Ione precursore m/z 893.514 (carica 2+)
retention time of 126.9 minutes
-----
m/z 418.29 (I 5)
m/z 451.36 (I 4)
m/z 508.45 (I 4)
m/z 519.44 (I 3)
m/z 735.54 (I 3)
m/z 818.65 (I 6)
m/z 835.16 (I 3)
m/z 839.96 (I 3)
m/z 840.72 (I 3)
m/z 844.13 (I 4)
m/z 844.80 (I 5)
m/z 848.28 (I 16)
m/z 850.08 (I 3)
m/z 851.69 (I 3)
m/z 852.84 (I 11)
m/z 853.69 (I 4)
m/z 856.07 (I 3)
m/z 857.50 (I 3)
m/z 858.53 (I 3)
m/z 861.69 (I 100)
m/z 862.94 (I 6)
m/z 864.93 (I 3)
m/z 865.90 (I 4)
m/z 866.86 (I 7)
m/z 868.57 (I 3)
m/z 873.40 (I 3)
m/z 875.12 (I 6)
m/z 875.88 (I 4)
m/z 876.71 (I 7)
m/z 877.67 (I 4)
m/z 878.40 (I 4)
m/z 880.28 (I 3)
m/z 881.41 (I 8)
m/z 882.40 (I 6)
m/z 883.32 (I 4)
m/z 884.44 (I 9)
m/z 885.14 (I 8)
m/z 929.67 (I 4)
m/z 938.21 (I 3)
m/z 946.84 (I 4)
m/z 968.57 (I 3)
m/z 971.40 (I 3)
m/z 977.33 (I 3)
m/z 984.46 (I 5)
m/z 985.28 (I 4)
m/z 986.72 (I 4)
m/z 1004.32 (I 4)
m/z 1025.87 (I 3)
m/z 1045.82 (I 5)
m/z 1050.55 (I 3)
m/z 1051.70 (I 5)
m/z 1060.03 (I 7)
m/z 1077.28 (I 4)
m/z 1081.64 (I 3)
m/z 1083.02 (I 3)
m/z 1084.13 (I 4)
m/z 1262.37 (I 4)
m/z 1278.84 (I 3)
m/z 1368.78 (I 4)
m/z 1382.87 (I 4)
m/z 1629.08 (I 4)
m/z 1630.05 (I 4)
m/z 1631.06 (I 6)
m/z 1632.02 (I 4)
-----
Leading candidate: (+304.21)-LTWLQNM(+15.99)AGK(+304.21)
Confidence: fairly confident
Theoretical neutral mass: 1785.0104 Da
Share of listed intensity explained: 13%
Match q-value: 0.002
Residues the ladder does not order: N6-A8
Peak identities:
- 418.29: b1
- 451.36: y1
- 508.45: y2
- 519.44: b2
- 818.65: b4
- 884.44: precursor-18^2
- 929.67: b5-17
- 946.84: b5
- 968.57: y6
- 1081.64: y7
- 1278.84: b8
- 1368.78: y9

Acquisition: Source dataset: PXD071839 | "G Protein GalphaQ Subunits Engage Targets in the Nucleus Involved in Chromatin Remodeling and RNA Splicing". This sample is of Homo sapiens origin. Protein cleavage by trypsin. Mass spectrometer Orbitrap Fusion, fragmentation CID. Fragments were measured at unit resolution, so match them within 0.5 m/z.